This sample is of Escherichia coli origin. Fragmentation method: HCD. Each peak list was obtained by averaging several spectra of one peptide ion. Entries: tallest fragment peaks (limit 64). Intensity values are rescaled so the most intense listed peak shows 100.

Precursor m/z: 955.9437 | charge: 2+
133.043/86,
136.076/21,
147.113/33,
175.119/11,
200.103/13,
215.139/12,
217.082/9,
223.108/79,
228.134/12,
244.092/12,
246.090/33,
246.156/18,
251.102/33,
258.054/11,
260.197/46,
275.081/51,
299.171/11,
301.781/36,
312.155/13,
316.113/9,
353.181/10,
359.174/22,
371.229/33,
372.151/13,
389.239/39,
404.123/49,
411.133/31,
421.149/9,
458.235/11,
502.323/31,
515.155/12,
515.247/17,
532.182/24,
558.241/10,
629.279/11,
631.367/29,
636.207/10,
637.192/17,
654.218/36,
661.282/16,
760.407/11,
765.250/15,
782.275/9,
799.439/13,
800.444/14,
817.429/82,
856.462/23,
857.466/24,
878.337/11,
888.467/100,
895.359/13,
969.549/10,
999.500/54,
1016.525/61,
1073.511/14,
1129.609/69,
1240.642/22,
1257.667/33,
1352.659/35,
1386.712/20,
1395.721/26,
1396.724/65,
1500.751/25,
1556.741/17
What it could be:
  SYC[Carbamidomethyl]NEQLQAGEEIELK	near certain
Mods: carbamidomethylation on C3 | Calculated mass: 1909.8728 Da | Share of listed intensity explained: 70% | Bonds covered: 14 of 15 | Order taken from the database: S1-Y2
Marked peaks: y1 at 147.11; y2 at 260.20; y3 at 389.24; y4 at 502.32; y5 at 631.37; y6 at 760.41; y7 at 817.43; y8 at 888.47; y9 at 1016.53; y10 at 1129.61; y11 at 1257.67; y12 at 1386.71; y13 at 1500.75; b2 at 251.10; b3 at 411.13; b5 at 654.22; b6 at 782.28; b7 at 895.36; y3-H2O at 371.23; y9-NH3 at 999.50; y11-NH3 at 1240.64; b5-H2O at 636.21; b5-NH3 at 637.19; b6-NH3 at 765.25; b7-NH3 at 878.34; a2 at 223.11; internal-QA at 200.10; internal-NE at 244.09; internal-C[Carbamidomethyl]N at 275.08; internal-GEE at 316.11; internal-NEQ at 372.15; internal-C[Carbamidomethyl]NE at 404.12; internal-C[Carbamidomethyl]NEQ at 532.18; immonium C(cam) at 133.04; immonium Y at 136.08